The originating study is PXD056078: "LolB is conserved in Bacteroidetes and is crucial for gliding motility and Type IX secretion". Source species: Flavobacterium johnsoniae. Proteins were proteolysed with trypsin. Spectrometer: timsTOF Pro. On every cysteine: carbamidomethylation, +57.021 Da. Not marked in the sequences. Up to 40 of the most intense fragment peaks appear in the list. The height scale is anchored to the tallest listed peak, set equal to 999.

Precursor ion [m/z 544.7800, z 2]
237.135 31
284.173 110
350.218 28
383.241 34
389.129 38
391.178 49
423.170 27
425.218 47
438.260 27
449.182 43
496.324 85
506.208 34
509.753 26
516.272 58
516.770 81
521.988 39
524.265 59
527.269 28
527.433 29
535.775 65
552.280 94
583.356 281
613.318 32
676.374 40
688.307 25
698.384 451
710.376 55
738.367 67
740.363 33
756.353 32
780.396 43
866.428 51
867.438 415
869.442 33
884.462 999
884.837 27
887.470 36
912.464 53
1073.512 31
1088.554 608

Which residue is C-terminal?
Lysine, written K.

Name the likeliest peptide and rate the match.
GFWDSLVHK
P(correct): 99%

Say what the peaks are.
237.135 VH internal
284.173 y2
350.218 LVH internal
383.241 y3
391.178 b3
449.182 FWD internal
496.324 y4
506.208 b4
516.272 y8^2
535.775 parent-H2O^2
583.356 y5
688.307 b6-H2O
698.384 y6
867.438 y7-NH3
884.462 y7
1088.554 parent